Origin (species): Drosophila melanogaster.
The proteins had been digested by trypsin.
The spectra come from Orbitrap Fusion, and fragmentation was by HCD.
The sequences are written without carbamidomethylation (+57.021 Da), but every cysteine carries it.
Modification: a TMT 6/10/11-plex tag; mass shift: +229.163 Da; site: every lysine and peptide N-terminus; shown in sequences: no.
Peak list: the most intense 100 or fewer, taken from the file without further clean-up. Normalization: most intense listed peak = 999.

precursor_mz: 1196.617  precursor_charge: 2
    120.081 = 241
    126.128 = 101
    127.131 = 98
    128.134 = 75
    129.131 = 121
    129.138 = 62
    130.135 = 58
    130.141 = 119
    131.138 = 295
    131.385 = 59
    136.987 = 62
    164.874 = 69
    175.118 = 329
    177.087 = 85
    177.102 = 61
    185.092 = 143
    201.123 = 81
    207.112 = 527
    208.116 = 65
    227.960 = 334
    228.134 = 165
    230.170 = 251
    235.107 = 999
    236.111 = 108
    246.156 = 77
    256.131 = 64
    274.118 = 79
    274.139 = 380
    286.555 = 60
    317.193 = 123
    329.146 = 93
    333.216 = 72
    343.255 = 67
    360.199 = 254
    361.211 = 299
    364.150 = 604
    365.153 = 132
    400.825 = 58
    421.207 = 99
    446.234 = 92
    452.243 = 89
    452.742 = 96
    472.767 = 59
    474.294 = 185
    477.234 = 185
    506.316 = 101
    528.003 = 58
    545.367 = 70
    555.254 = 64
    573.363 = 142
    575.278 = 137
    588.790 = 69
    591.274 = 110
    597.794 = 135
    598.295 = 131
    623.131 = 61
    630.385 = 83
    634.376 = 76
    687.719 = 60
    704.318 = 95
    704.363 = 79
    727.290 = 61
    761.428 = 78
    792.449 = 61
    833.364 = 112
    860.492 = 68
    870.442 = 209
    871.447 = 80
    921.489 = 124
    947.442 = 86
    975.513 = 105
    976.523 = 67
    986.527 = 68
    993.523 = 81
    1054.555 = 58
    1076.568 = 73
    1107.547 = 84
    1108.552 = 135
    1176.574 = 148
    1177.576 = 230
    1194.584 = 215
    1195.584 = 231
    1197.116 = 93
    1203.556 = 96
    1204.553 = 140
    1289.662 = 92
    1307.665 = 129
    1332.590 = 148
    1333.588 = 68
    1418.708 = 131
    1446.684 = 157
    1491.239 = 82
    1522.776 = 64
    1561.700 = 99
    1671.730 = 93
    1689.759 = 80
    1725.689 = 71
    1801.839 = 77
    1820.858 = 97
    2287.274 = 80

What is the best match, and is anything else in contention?
MLVGMVDTIFADVAQPDQGR - near certain

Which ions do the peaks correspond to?
y1 175.12
b1 361.21
reporter 131.14
y3 360.20
tag ion 230.17
Imm-F 120.08
y8 870.44
b2 474.29
DTIF internal 477.23
b3 573.36
reporter 129.13
reporter 130.14
b7 975.51
reporter 126.13
reporter 127.13
b4 630.39
y8 isotope 871.45
b5 761.43
y17-H2O 1801.84
reporter 128.13
b8 1076.57
a1 333.22
a3 545.37
b6 860.49
b7 isotope 976.52
b12 1522.78
y5-NH3 555.25
reporter 129.14
reporter 130.14